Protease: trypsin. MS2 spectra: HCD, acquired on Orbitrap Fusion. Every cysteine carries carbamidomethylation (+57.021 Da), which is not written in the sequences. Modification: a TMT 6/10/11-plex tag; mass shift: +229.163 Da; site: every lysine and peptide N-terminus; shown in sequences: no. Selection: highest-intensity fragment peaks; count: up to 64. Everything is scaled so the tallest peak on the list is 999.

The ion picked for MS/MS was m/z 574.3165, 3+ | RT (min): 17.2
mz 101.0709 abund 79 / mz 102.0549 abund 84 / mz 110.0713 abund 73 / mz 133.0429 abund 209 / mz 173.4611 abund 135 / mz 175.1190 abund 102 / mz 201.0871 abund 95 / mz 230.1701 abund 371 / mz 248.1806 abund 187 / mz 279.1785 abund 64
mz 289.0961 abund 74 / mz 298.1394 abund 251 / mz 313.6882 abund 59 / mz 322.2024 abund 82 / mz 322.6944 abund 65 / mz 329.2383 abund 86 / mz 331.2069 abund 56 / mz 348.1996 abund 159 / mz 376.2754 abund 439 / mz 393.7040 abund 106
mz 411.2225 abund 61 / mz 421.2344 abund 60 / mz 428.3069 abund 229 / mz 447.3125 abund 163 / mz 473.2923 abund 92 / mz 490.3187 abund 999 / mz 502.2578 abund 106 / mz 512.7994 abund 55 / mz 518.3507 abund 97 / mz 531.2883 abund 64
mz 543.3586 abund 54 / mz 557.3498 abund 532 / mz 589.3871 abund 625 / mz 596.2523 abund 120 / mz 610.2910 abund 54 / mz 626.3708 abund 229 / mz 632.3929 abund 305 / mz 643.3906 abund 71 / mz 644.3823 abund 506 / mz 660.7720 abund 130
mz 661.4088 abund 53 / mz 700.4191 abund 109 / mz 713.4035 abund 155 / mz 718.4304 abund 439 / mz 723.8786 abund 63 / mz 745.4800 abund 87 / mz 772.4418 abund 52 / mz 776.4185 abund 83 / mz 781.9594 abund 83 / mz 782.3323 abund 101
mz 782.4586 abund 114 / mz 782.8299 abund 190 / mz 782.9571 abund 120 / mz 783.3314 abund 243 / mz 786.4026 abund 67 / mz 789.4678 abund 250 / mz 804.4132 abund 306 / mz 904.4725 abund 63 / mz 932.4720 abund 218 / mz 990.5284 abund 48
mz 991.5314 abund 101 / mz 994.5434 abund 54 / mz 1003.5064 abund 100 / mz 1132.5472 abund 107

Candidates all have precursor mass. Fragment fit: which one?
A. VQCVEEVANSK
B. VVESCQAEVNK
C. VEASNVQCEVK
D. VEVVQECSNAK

The answer is B, VVESCQAEVNK. Matching the b and y ions to the spectrum gives 2 for A, 13 for B, 3 for C and 4 for D.

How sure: 99%
Identified fragments: immonium Q = 101.0709, immonium E = 102.0549, immonium C(cam) = 133.0429, int AE = 201.0871, whole tag = 230.1701, int CQ = 289.0961, b1+ = 329.2383, y1+ = 376.2754, b2+ = 428.3069, y2-NH3+ = 473.2923, y2+ = 490.3187, b3+ = 557.3498, y3+ = 589.3871, b4-H2O+ = 626.3708, b4+ = 644.3823, y4-H2O+ = 700.4191, y4+ = 718.4304, y5-NH3+ = 772.4418, a5+ = 776.4185, b5-H2O+ = 786.4026, y5+ = 789.4678, b5+ = 804.4132, a6+ = 904.4725, b6+ = 932.4720, b7+ = 1003.5064, b8+ = 1132.5472